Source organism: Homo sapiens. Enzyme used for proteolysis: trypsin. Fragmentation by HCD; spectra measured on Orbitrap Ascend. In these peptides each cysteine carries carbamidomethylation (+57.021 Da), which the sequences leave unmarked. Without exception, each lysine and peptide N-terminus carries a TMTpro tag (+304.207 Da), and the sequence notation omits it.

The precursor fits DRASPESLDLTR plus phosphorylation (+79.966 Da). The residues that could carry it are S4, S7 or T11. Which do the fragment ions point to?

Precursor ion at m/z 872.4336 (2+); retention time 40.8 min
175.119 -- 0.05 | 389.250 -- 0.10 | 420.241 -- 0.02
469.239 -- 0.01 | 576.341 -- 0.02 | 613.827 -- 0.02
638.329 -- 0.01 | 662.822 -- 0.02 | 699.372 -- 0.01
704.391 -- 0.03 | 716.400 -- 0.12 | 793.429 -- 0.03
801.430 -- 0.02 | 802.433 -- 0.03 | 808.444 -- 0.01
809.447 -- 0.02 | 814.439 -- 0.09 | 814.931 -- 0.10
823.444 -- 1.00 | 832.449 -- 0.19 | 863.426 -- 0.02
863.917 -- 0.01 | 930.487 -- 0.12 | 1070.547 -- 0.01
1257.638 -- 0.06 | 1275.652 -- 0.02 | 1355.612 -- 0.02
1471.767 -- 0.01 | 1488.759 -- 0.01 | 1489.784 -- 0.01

S4 is the site: DRAS[Phospho]PESLDLTR. A fit to y6 at 704.391 and y8 at 930.487 is obtained with S4 and not with S7. Judged by y3 at 389.250, y6 at 704.391 and y8 at 930.487, the fit is to S4 and not to T11.

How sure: 0.99
Peak annotations:
y1: 175.119
y3: 389.250
y6: 704.391
y8: 930.487
b1: 420.241
b2: 576.341
b9: 1355.612
y10-98: 1070.547
y11-98^2: 613.827
b4-98: 716.400
b9-98: 1257.638
b11-98: 1471.767
parent-98^2: 823.444
parent-18^2: 863.426
parent-17^2: 863.917